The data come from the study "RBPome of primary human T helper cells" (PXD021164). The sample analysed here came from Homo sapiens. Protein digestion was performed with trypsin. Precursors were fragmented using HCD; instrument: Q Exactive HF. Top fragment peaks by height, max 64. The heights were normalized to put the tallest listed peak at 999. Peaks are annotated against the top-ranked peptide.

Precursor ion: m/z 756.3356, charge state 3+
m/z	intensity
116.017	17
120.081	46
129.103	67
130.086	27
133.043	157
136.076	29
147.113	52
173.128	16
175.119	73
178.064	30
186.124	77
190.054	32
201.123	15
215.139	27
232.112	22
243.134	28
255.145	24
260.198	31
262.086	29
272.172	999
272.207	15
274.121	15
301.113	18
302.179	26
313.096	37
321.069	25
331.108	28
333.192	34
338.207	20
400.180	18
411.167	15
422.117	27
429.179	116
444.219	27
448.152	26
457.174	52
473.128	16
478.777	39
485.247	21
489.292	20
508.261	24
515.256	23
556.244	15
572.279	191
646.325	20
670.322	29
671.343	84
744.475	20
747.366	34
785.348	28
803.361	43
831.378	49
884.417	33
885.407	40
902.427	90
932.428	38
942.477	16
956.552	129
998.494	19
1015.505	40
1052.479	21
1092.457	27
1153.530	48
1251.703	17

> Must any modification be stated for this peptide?
Yes, the peptide carries oxidation on M4, carbamidomethylation on C10, carbamidomethylation on C11 and carbamidomethylation on C13.

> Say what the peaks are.
y1 +R = 175.12, y2 +P = 272.17, y4 +GD = 444.22, y5 +A = 515.26, y6 +G = 572.28, y7 +V = 671.34, y8 +C(cam) = 831.38, y9 +T = 932.43, y10 +C(cam) = 1092.46, b2 +EL = 243.13, b7 = 803.36, b8 +V = 902.43, b9 +I = 1015.51, y2-NH3 = 255.15, b3-H2O = 338.21, b4-H2O = 485.25, b6-H2O = 670.32, b7-H2O = 785.35, b8-H2O = 884.42, b8-NH3 = 885.41, b9-NH3 = 998.49, a2 = 215.14, internal M(ox)N = 262.09, internal IC(cam) = 274.12, internal NAD = 301.11, internal C(cam)C(cam) = 321.07, internal NADV = 400.18, internal C(cam)C(cam)T = 422.12, internal M(ox)NAD = 448.15, C(cam) immonium = 133.04

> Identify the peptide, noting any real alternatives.
ELLM(ox)NADVIC(cam)C(cam)TC(cam)VGAGDPR
ID confidence: 0.99

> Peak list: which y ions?
y1, y2, y4, y5, y6, y7, y8, y9 and y10.

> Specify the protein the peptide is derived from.
Regulator of nonsense transcripts 1 (UPF1, Q92900), residues 616 to 635.

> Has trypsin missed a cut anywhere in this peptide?
Missed cleavages: none.